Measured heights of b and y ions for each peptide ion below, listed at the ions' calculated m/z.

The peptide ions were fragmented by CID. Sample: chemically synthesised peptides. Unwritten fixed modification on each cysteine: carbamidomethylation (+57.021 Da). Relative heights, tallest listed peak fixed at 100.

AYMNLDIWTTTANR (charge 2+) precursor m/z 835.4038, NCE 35
289.162 4 "y2",
360.199 8 "y3",
366.148 1 "b3",
461.247 20 "y4",
480.191 4 "b4",
562.294 29 "y5",
593.275 16 "b5",
663.342 55 "y6",
708.302 13 "b6",
718.354 18 "y12(2+)",
799.885 2 "y13(2+)",
821.386 27 "b7",
849.421 100 "y7",
962.505 26 "y8",
1007.466 22 "b8",
1077.532 58 "y9",
1108.513 11 "b9",
1190.616 11 "y10",
1209.561 8 "b10",
1304.659 13 "y11",
1310.609 3 "b11",
1381.646 3 "b12",
1435.700 3 "y12",
1495.689 3 "b13"

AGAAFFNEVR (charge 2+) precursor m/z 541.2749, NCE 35
175.119 6 "y1",
200.103 11 "b3",
271.140 21 "b4",
274.187 8 "y2",
403.230 7 "y3",
406.208 5 "y6(2+)",
418.208 41 "b5",
441.727 7 "y7(2+)",
477.246 17 "y8(2+)",
505.756 7 "y9(2+)",
517.273 35 "y4",
565.277 17 "b6",
664.341 100 "y5",
679.320 2 "b7",
808.362 4 "b8",
811.410 87 "y6",
882.447 18 "y7",
907.431 8 "b9",
953.484 1 "y8"

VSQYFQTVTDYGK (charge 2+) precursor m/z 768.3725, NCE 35
315.166 7 "b3",
367.198 27 "y3",
478.230 19 "b4",
482.225 28 "y4",
529.761 2 "y9(2+)",
583.272 81 "y5",
611.293 6 "y10(2+)",
625.298 22 "b5",
675.322 53 "y11(2+)",
682.341 32 "y6",
718.838 22 "y12(2+)",
753.357 23 "b6",
783.388 76 "y7",
854.404 11 "b7",
911.447 70 "y8",
953.473 21 "b8",
1054.520 7 "b9",
1058.515 100 "y9",
1169.547 14 "b10",
1221.579 68 "y10",
1332.611 18 "b11",
1349.637 4 "y11",
1389.632 5 "b12",
1436.669 1 "y12"

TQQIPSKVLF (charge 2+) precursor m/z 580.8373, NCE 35
166.086 4 "y1",
230.114 16 "b2",
279.170 16 "y2",
345.713 1 "y6(2+)",
358.172 17 "b3",
378.239 3 "y3",
441.756 29 "b8(2+)",
466.284 4 "y8(2+)",
471.256 73 "b4",
498.298 100 "b9(2+)",
506.334 3 "y4",
530.313 2 "y9(2+)",
568.309 4 "b5",
593.366 1 "y5",
655.341 2 "b6",
690.419 85 "y6",
783.436 6 "b7",
803.503 13 "y7",
882.504 42 "b8",
931.561 25 "y8",
995.588 45 "b9"

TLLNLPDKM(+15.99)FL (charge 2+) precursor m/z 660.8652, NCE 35
215.139 8 "b2",
279.170 16 "y2",
328.223 7 "b3",
426.206 6 "y3",
442.266 10 "b4",
521.784 6 "b9(2+)",
554.301 21 "y4",
555.350 43 "b5",
652.403 7 "b6",
766.380 64 "y6",
767.430 100 "b7",
879.464 8 "y7",
895.525 5 "b8",
993.507 8 "y8",
1042.560 13 "b9",
1106.591 3 "y9"

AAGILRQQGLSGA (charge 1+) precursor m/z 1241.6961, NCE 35
426.271 2 "b5",
532.273 2 "y6",
582.372 22 "b6",
660.331 3 "y7",
710.431 9 "b7",
816.432 9 "y8",
838.489 8 "b8",
895.511 9 "b9",
929.516 5 "y9",
1008.595 4 "b10",
1042.600 3 "y10",
1095.627 9 "b11",
1099.622 2 "y11",
1152.648 28 "b12",
1170.659 100 "y12"

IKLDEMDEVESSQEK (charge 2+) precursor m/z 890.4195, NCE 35
276.155 6 "y2",
355.270 14 "b3",
468.219 3 "y8(2+)",
470.297 20 "b4",
491.246 11 "y4",
578.278 54 "y5",
599.340 17 "b5",
645.300 9 "b11(2+)",
655.774 6 "y11(2+)",
688.816 11 "b12(2+)",
707.321 57 "y6",
730.380 29 "b6",
752.845 3 "b13(2+)",
769.830 6 "y13(2+)",
806.389 49 "y7",
817.367 11 "b14(2+)",
833.877 77 "y14(2+)",
845.407 60 "b7",
935.432 69 "y8",
974.450 26 "b8",
1050.459 69 "y9",
1073.518 43 "b9",
1181.499 63 "y10",
1202.561 40 "b10",
1289.593 14 "b11",
1310.542 54 "y11",
1376.625 11 "b12",
1425.569 69 "y12",
1504.684 9 "b13",
1538.653 100 "y13",
1633.726 9 "b14"